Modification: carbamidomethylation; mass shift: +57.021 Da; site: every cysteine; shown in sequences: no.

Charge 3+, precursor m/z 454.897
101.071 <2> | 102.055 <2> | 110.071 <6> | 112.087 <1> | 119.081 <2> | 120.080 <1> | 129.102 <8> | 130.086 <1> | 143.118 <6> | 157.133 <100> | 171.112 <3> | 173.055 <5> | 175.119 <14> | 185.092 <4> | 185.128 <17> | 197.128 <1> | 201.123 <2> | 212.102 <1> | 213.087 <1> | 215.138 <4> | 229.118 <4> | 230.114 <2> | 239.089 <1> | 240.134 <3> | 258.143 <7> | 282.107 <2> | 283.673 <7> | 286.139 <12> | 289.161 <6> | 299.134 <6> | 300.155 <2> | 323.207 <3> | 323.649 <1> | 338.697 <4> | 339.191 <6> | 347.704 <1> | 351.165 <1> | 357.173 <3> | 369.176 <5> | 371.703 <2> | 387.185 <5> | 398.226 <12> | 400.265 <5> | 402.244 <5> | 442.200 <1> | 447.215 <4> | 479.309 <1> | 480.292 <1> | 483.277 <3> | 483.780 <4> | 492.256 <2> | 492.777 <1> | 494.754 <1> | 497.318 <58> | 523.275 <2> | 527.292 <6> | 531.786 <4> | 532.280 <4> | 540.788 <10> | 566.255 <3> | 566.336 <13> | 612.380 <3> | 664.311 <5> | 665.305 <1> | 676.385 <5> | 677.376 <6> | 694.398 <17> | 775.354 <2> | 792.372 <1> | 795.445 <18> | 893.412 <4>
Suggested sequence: AIDGLTQS[Phospho]PPKR
Reliability: secure, 99%
Molecular formula: C55H96N17O21P | Monoisotopic mass: 1361.6704 Da | Intensity explained: 76% | Observed mass: 1361.669 Da | Residues whose order the peaks leave open: A1-I2, P10-K11
Annotation: y1 at 175.119; y3 at 400.265; y4 at 497.318; y5 at 664.311; y6 at 792.372; y7 at 893.412; y7^2 at 447.215; b2 at 185.128; b3 at 300.155; b4 at 357.173; y4-18 at 479.309; y4-17 at 480.292; y5-98 at 566.336; y5-98^2 at 283.673; y6-98 at 694.398; y6-17 at 775.354; y6-98^2 at 347.704; y7-98 at 795.445; y7-98^2 at 398.226; y8-18^2 at 494.754; y9-98^2 at 483.277; y10-98^2 at 540.788; a2 at 157.133; internal GL-28 at 143.118; internal GL at 171.112; internal DG at 173.055; internal LT-18 at 197.128; internal ID-28 at 201.123; internal TQ-18 at 212.102; internal LT at 215.138; internal ID at 229.118; internal TQ at 230.114; internal IDG at 286.139; internal PPK at 323.207; internal DGLT at 387.185; immonium Q at 101.071; immonium R-17 at 112.087; y9-98^2 M+1 at 483.780; y5 M+1 at 665.305

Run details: Sample species: Xenopus tropicalis. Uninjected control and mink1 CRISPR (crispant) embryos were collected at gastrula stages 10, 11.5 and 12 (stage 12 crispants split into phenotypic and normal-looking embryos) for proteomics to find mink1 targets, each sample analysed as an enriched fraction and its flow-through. Sample conditions: material: whole embryo lysate, soluble fraction; genotype: mink1 crispant; treatment: Cas9 with mink1 sgRNA injection; time: stage 12. Spectrometer: LTQ Orbitrap Elite.